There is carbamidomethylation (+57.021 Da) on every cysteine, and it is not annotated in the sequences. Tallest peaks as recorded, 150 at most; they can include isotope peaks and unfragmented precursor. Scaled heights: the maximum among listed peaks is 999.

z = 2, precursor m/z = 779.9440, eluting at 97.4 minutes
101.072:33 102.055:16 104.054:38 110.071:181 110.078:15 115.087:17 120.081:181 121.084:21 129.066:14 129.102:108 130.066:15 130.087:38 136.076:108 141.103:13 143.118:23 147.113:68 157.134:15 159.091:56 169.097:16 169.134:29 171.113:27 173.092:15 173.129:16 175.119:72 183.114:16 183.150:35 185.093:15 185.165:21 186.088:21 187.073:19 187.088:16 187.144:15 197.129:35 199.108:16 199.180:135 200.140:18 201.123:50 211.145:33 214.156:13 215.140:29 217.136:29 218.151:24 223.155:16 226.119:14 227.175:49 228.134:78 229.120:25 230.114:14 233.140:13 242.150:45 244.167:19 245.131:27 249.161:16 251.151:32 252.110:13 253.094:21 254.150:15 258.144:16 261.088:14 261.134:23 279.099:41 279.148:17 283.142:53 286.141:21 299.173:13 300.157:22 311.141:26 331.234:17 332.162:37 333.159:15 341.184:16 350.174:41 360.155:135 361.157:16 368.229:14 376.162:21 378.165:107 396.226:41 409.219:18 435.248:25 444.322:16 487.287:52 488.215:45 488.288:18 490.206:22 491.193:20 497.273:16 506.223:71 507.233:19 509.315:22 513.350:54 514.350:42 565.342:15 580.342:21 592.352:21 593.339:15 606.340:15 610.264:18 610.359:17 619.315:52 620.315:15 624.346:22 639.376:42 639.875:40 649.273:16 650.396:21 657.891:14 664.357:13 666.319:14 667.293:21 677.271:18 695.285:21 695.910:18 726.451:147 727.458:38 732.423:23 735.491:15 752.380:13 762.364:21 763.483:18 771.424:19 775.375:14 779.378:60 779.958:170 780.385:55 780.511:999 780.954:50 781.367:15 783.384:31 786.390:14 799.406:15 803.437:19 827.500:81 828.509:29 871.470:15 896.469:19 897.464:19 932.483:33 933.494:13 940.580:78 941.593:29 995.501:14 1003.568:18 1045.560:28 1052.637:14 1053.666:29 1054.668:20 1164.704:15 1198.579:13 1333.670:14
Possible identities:
  [+27.9949]-YSVQLLTPANLLAK (high, 90%)
Formula: C72H119N17O21 | Calculated monoisotopic mass: 1557.8766 Da | Share of listed intensity explained: 27% | Cleavages seen: 10 of 13 | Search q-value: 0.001 | Protein match: RuvB-like 1 (RUVBL1, Q9Y265) | Organism: Homo sapiens
Assigned peaks: 101.07 (immonium Q) | 129.10 (y1-H2O) | 130.09 (y1-NH3) | 136.08 (immonium Y) | 147.11 (y1) | 200.14 (y2-H2O) | 201.12 (y2-NH3) | 218.15 (y2) | 261.09 (b2-H2O) | 279.10 (b2) | 283.14 (internal PAN) | 299.17 (internal ANL) | 331.23 (y3) | 350.17 (a3) | 360.16 (b3-H2O) | 361.16 (b3-H2O 13C) | 378.17 (b3) | 396.23 (internal PANL) | 444.32 (y4) | 488.22 (b4-H2O) | 506.22 (b4) | 580.34 (internal PANLLA) | 619.32 (b5) | 620.32 (b5 13C) | 726.45 (y7) | 727.46 (y7 13C) | 771.42 (parent-NH3++) | 827.50 (y8) | 828.51 (y8 13C) | 940.58 (y9) | 1053.67 (y10) | 1054.67 (y10 13C) | 1164.70 (y11-NH3)

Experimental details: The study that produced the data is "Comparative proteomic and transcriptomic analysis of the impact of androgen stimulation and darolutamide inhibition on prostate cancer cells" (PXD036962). The sample under study is from Homo sapiens. Conditions of this sample: strain: VCaP; material: prostate cancer cell line. The peptides come from proteins digested with trypsin. Fragmentation: HCD; instrument: Q Exactive Plus.